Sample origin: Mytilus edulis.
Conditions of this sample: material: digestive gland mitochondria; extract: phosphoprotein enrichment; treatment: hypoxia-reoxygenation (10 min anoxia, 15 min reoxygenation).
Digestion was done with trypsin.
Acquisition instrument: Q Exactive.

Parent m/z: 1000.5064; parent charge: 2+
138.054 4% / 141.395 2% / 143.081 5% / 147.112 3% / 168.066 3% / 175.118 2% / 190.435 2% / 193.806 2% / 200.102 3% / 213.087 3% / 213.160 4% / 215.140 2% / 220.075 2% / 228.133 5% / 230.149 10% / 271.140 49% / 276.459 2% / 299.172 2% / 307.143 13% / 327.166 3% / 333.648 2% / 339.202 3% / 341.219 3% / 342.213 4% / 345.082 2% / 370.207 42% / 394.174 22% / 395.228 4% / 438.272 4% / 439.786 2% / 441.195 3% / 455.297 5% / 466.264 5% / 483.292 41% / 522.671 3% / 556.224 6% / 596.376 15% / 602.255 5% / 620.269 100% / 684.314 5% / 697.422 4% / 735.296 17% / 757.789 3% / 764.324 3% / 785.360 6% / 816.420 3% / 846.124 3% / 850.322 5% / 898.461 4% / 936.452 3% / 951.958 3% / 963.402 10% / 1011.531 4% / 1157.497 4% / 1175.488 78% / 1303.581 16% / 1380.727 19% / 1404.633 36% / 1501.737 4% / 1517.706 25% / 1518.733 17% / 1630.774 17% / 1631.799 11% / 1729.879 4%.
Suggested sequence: AAQVLITKPDIDDPESC[Carbamidomethyl]K
Confidence: 99%
PTMs: carbamidomethylation on C17
Chemical formula: C85H142N22O31S
Bond coverage: 14 of 17
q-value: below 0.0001
Protein: Delta-1-pyrroline-5-carboxylate synthase (MEDL_37784, A0A8S3T1Z1)
Residues: 206-223
Order not fixed by the main ion series: P9-D10, P14-E15
Ions assigned: y1 147.11; y2 307.14; y3 394.17; y5 620.27; y6 735.30; y7 850.32; y8 963.40; y10 1175.49; y11 1303.58; y12 1404.63; y13 1517.71; b2 143.08; b3 271.14; b4 370.21; b5 483.29; b6 596.38; b7 697.42; b13 1380.73; y5-18 602.26; b5-17 466.26; a4 342.21; a5 455.30; internal-AQ 200.10; internal-PD 213.09; internal-VL 213.16; internal-IT 215.14; internal-QV 228.13; internal-TK 230.15; internal-AQV 299.17; internal-QVL 341.22; internal-PDID 441.20; internal-PDIDD 556.22